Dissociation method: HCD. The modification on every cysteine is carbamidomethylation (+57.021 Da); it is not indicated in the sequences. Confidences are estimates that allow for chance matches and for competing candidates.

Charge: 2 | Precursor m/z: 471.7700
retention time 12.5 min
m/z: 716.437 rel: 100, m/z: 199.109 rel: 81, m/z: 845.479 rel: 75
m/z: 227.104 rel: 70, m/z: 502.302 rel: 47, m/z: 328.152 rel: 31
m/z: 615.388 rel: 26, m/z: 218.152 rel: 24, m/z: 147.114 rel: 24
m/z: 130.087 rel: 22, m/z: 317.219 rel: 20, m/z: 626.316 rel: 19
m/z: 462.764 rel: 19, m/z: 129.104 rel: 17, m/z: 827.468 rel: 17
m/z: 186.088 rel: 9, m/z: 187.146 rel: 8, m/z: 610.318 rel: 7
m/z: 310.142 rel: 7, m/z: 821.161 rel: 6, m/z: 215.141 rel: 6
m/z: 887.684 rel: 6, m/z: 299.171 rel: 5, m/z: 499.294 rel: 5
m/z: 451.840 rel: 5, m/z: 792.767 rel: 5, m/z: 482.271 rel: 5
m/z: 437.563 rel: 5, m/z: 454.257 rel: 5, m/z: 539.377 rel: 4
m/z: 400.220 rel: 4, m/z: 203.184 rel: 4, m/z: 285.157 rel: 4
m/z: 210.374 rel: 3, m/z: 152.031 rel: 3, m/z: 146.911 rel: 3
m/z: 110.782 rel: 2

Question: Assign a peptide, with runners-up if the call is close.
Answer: PETLGQVAK
How sure: 99%

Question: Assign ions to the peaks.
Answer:
| m/z | ion |
|---|---|
| 716.437 | y7 |
| 199.109 | a2 |
| 845.479 | y8 |
| 227.104 | b2 |
| 502.302 | y5 |
| 328.152 | b3 |
| 615.388 | y6 |
| 218.152 | y2 |
| 147.114 | y1 |
| 130.087 | y1-NH3 |
| 317.219 | y3 |
| 626.316 | b6 |
| 462.764 | precursor-H2O++ |
| 129.104 | y1-H2O |
| 827.468 | y8-H2O |
| 186.088 | internal GQ |
| 187.146 | internal TL-CO |
| 310.142 | b3-H2O |
| 215.141 | internal TL |
| 299.171 | internal LGQ |
| 400.220 | internal TLGQ |
| 285.157 | internal GQV |

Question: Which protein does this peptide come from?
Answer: TELO2-interacting protein 2 (TTI2, Q6NXR4), residues 79 to 87.

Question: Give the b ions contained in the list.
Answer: b2, b3 and b6.